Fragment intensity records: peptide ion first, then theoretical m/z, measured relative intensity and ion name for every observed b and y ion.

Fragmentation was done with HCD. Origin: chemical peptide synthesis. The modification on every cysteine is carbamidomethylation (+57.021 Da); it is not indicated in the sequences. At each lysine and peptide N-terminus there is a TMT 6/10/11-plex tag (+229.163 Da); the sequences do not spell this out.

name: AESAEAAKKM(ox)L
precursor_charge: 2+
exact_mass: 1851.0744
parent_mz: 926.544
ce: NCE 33
peak_mz	RA	Ion
301.207	29	b1
430.250	65	b2
517.282	36	b3
568.367	8	y6++
588.319	25	b4
608.851	22	b8++
632.889	8	y7++
636.395	17	y3
711.923	19	y9++
717.362	58	b5
776.444	13	y10++
787.479	100	b9++
788.399	30	b6
860.997	42	b10++
993.653	18	y4
1064.690	11	y5
1216.694	23	b8
1264.770	9	y7
1335.807	8	y8

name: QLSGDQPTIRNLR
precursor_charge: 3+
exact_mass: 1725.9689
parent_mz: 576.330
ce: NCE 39
peak_mz	RA	Ion
175.119	35	y1
288.203	5	y2
336.219	2	y5++
358.229	33	b1
386.743	1	y6++
402.246	10	y3
435.269	11	y7++
471.313	23	b2
499.299	100	y8++
556.812	1	y9++
558.345	14	b3
585.322	2	y10++
615.366	11	b4
628.839	5	y11++
663.372	3	b10++
685.381	9	y12++
720.394	5	b11++
730.393	67	b5
772.479	1	y6
776.936	5	b12++
858.452	9	b6
869.532	2	y7
997.590	2	y8

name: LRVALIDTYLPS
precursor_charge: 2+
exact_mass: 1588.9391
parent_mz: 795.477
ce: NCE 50
peak_mz	RA	Ion
203.103	100	y2
343.254	23	b1
448.318	6	b6++
499.355	19	b2
505.832	60	b7++
598.424	7	b3
669.461	13	b4
782.545	18	b5
895.629	5	b6
1010.656	38	b7

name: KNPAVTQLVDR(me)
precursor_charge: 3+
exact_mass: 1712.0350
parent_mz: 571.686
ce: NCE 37
peak_mz	RA	Ion
189.135	96	y1
294.218	18	b1++
304.162	4	y2
351.239	59	b2++
399.766	19	b3++
403.230	9	y3
435.284	100	b4++
484.818	50	b5++
506.793	5	y9++
516.314	14	y4
535.342	29	b6++
587.428	8	b1
599.371	52	b7++
644.373	11	y5
655.913	30	b8++
701.471	11	b2
705.448	7	b9++
745.420	37	y6
762.961	32	b10++
844.489	28	y7
869.561	4	b4
915.526	8	y8
968.629	4	b5
1012.579	23	y9
1069.677	2	b6
1126.621	10	y10

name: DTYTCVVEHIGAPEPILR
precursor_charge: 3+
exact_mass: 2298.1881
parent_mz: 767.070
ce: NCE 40
peak_mz	RA	Ion
175.119	58	y1
288.203	10	y2
345.197	25	b1
446.245	35	b2
498.340	90	y4
609.308	44	b3
627.382	2	y5
667.816	13	b9++
710.356	44	b4
724.435	40	y6
752.869	4	b11++
788.387	4	b12++
795.472	12	y7
852.494	100	y8
870.386	85	b5
965.578	42	y9
969.455	50	b6
1068.523	23	b7
1102.637	13	y10
1197.566	29	b8
1231.679	8	y11
1330.748	2	y12

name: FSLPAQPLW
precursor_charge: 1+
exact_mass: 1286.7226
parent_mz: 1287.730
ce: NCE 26
peak_mz	RA	Ion
318.181	1	y2
377.239	4	b1
415.234	8	y3
464.271	8	b2
543.293	2	y4
577.355	47	b3
674.407	3	b4
711.382	21	y6
745.445	16	b5
824.466	4	y7
873.503	100	b6
911.499	2	y8
970.556	3	b7
1083.640	22	b8

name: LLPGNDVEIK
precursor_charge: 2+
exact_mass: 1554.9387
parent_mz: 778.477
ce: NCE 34
peak_mz	RA	Ion
343.254	100	b1
376.276	32	y1
456.338	92	b2
489.360	18	y2
550.811	6	y8++
607.353	4	y9++
610.413	1	b4
618.402	8	y3
717.471	11	y4
724.456	1	b5
832.498	2	y5
839.482	6	b6
938.551	1	b7
946.541	1	y6
1003.562	3	y7
1067.593	4	b8
1100.615	30	y8
1180.677	2	b9
1213.699	4	y9

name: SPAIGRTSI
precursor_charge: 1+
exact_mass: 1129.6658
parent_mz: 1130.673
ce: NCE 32
peak_mz	RA	Ion
317.202	70	b1
476.283	10	y4
485.292	76	b3
533.304	28	y5
598.376	100	b4
646.388	15	y6
655.398	22	b5
811.499	81	b6
814.478	76	y8
912.546	21	b7
999.578	37	b8

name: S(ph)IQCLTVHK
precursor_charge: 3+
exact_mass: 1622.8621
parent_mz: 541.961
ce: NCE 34
peak_mz	RA	Ion
257.171	71	y2++
306.705	13	y3++
357.229	7	y4++
376.276	66	y1
397.169	7	b1
413.771	2	y5++
493.786	4	y6++
513.335	100	y2
612.403	27	y3
614.358	2	y8++
624.804	1	b8++
638.311	24	b3
713.451	23	y4
798.342	19	b4
826.535	2	y5
911.426	6	b5
986.565	2	y6

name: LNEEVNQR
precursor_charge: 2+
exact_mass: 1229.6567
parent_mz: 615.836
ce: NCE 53
peak_mz	RA	Ion
175.119	100	y1
303.178	27	y2
343.254	58	b1
417.220	13	y3
457.297	64	b2
516.289	20	y4
586.340	72	b3
645.331	10	y5
715.382	45	b4
774.374	3	y6
814.451	3	b5
888.417	3	y7
1056.552	2	b7